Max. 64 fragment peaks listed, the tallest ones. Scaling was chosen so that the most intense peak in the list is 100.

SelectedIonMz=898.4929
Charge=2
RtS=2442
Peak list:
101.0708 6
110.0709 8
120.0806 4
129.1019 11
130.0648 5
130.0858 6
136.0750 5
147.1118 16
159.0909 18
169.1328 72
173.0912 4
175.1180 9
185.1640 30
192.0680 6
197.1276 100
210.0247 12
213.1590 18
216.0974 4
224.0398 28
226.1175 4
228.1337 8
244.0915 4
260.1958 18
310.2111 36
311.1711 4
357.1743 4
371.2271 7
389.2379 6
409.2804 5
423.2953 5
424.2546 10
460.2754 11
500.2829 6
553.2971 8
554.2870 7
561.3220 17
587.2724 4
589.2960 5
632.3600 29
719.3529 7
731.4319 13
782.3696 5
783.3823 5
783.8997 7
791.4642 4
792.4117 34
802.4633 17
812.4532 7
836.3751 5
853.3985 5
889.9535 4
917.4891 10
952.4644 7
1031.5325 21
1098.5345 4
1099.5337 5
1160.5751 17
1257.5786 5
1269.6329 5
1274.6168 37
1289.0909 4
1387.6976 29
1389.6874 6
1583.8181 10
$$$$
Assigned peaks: y1-H2O (129.1019), y1-NH3 (130.0858), y1 (147.1118), internal-VP-CO (169.1328), internal-AT (173.0912), a2 (185.1640), internal-VP (197.1276), b2 (213.1590), internal-NE-CO (216.0974), internal-IN (228.1337), internal-NE (244.0915), y2 (260.1958), b3 (310.2111), internal-INE (357.1743), y3-H2O (371.2271), y3 (389.2379), b4 (409.2804), internal-PVIN (424.2546), y4 (460.2754), internal-PVINE (553.2971), y5 (561.3220), y6 (632.3600), y7 (731.4319), y15-NH3 2+ (783.8997), y15 2+ (792.4117), y8 (802.4633), y9 (917.4891), y10 (1031.5325), y11 (1160.5751), y12 (1274.6168), y13 (1387.6976), y15 (1583.8181)
Proposed sequence: IVPVINENDAVATAEIK
Confidence: firm, 99%
Could also be: -
Mods: none
Formula: C79H134N20O27
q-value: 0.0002
Residues the ladder does not order: I1-V2

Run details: The sample was digested using trypsin. The instrument in this experiment was Q Exactive HF.